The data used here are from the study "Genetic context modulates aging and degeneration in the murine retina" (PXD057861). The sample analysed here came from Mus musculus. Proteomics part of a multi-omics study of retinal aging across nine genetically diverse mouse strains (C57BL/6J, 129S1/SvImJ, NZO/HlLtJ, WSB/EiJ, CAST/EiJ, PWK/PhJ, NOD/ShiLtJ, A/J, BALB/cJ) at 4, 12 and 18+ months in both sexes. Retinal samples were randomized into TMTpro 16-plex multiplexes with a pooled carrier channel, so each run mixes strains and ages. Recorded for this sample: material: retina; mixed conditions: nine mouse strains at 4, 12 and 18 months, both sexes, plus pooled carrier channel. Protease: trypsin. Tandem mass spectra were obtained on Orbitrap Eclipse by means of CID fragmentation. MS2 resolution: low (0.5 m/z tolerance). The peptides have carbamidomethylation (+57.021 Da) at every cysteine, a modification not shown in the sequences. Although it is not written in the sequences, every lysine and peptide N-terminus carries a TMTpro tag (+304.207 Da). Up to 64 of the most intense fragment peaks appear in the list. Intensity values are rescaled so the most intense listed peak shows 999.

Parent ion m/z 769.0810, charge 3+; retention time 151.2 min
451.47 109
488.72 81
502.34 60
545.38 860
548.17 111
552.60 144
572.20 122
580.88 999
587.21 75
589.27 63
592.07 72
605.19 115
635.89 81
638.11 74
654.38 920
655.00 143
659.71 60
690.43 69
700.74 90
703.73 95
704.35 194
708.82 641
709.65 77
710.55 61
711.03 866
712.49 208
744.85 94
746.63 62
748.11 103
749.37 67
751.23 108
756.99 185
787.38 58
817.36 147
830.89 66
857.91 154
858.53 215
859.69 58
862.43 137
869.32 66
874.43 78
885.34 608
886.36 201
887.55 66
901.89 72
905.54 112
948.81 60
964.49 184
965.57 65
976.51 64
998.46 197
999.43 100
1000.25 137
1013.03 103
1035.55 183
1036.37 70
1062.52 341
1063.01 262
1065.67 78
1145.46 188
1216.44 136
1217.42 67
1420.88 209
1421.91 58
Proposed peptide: TLTEINIAFLPYESQVY
Conf.: 90%
Close rivals: none close
Monoisotopic mass: 2304.2214 Da
Backbone bonds with an ion: 10 of 16
Source protein: Syntaxin-binding protein 1 (Stxbp1, O08599)
Measured neutral mass: 2304.221 Da
Termini: one end was not made by the enzyme
Assigned peaks: 580.88 -> b8++, 654.38 -> b9++, 711.03 -> b10++, 545.38 -> b7++, 885.34 -> y7, 1062.52 -> b16++, 1420.88 -> b10, 886.36 -> y7 iso1, 998.46 -> y8, 1145.46 -> y9, 862.43 -> b5, 1216.44 -> y10, 905.54 -> b13++, 1013.03 -> b15++, 999.43 -> y8 iso1, 488.72 -> b6++, 749.37 -> b4, 1217.42 -> y10 iso1, 976.51 -> b6, 1421.91 -> b10 iso1